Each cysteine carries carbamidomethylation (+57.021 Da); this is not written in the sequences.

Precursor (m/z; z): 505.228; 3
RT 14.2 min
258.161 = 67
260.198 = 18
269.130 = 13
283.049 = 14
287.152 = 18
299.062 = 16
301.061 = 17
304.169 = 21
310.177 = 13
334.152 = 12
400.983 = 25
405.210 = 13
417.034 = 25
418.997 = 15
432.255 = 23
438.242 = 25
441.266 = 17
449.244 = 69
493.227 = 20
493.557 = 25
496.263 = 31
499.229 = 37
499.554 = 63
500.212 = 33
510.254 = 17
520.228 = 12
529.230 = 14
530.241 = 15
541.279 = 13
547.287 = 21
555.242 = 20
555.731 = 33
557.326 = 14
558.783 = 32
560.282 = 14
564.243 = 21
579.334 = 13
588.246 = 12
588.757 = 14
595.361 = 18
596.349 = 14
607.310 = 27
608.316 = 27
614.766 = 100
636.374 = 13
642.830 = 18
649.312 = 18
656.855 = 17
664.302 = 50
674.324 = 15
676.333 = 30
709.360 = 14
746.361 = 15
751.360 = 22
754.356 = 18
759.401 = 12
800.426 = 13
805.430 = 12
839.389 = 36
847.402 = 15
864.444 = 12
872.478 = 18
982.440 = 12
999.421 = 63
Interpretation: WVTQCYEDKER, probability 0.99
Calculated mass: 1512.6667 Da
Intensity explained: 40%
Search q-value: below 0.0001
Protein match: Uncharacterized protein (MXAN_6698, Q1CXQ8)
Protein's organism: Myxococcus xanthus
Order taken from the database: K9-R11
Annotated peaks:
258.161 = 67 <a2+>
260.198 = 18 <n/a>
269.130 = 13 <n/a>
283.049 = 14 <n/a>
287.152 = 18 <n/a>
299.062 = 16 <n/a>
301.061 = 17 <n/a>
304.169 = 21 <n/a>
310.177 = 13 <n/a>
334.152 = 12 <n/a>
400.983 = 25 <n/a>
405.210 = 13 <n/a>
417.034 = 25 <n/a>
418.997 = 15 <n/a>
432.255 = 23 <y3+>
438.242 = 25 <n/a>
441.266 = 17 <n/a>
449.244 = 69 <n/a>
493.227 = 20 <n/a>
493.557 = 25 <n/a>
496.263 = 31 <n/a>
499.229 = 37 <p-H2O+++>
499.554 = 63 <p-NH3+++>
500.212 = 33 <y7++>
510.254 = 17 <n/a>
520.228 = 12 <n/a>
529.230 = 14 <n/a>
530.241 = 15 <n/a>
541.279 = 13 <n/a>
547.287 = 21 <y4+>
555.242 = 20 <y8-H2O++>
555.731 = 33 <y8-NH3++>
557.326 = 14 <n/a>
558.783 = 32 <n/a>
560.282 = 14 <n/a>
564.243 = 21 <y8++>
579.334 = 13 <n/a>
588.246 = 12 <n/a>
588.757 = 14 <n/a>
595.361 = 18 <n/a>
596.349 = 14 <n/a>
607.310 = 27 <n/a>
608.316 = 27 <n/a>
614.766 = 100 <y9++>
636.374 = 13 <n/a>
642.830 = 18 <n/a>
649.312 = 18 <n/a>
656.855 = 17 <n/a>
664.302 = 50 <y10++>
674.324 = 15 <n/a>
676.333 = 30 <y5+>
709.360 = 14 <n/a>
746.361 = 15 <n/a>
751.360 = 22 <n/a>
754.356 = 18 <n/a>
759.401 = 12 <n/a>
800.426 = 13 <n/a>
805.430 = 12 <n/a>
839.389 = 36 <y6+>
847.402 = 15 <n/a>
864.444 = 12 <n/a>
872.478 = 18 <n/a>
982.440 = 12 <n/a>
999.421 = 63 <y7+>

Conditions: The biological material was derived from Myxococcus xanthus DK 1622. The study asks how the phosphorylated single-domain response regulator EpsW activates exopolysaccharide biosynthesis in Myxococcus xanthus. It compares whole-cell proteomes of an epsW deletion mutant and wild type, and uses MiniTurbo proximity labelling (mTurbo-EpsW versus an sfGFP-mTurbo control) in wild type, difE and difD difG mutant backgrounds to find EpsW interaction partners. Recorded for this sample: strain: DK1622 background; material: cells. Enzyme: trypsin. The measurements used Orbitrap Exploris 480 as the mass spectrometer and HCD for fragmentation.